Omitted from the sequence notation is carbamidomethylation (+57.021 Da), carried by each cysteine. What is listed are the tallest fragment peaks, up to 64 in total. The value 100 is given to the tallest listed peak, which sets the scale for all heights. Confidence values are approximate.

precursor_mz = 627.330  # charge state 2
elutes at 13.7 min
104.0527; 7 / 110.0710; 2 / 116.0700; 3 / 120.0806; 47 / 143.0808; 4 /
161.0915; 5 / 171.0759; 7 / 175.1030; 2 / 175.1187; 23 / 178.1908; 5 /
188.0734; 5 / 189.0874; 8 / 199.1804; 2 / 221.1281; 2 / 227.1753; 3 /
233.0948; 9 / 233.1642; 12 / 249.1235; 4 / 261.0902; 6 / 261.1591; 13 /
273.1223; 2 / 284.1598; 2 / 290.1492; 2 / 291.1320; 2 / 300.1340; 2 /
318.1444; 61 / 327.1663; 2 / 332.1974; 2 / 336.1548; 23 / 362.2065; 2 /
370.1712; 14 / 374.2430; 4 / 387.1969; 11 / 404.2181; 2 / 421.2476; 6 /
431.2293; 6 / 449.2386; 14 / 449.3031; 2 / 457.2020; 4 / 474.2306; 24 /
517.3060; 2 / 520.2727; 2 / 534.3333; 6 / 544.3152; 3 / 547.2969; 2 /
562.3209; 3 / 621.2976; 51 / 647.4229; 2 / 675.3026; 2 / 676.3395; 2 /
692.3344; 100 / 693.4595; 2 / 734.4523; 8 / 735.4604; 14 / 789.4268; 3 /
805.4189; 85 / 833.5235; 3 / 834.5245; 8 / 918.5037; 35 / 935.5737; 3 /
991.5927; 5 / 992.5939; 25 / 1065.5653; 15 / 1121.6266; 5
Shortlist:
1. STFLLAFSPDR (99%)
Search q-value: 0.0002
Observed mass: 1252.645 Da
Residues whose order the peaks leave open: S1-T2
Peak assignments: 120.08 is imm(F) | 161.09 is a2 | 171.08 is b2-18 | 175.12 is y1 | 189.09 is b2 | 199.18 is int(LL-28) | 221.13 is int(TF-28) | 227.18 is int(LL) | 233.16 is int(FL-28) | 249.12 is int(TF) | 261.16 is int(FL) | 273.12 is y2-17 | 290.15 is y2 | 318.14 is b3-18 | 332.20 is int(LAF) | 336.15 is b3 | 362.21 is int(TFL) | 370.17 is y3-17 | 374.24 is int(FLL) | 387.20 is y3 | 431.23 is b4-18 | 449.24 is b4 | 457.20 is y4-17 | 474.23 is y4 | 544.32 is b5-18 | 562.32 is b5 | 621.30 is y5 | 675.30 is y6-17 | 692.33 is y6 | 805.42 is y7 | 918.50 is y8 | 1065.57 is y9

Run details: Sample details: material: cells. The peptides come from proteins digested with trypsin. These spectra were measured on Orbitrap Fusion Lumos.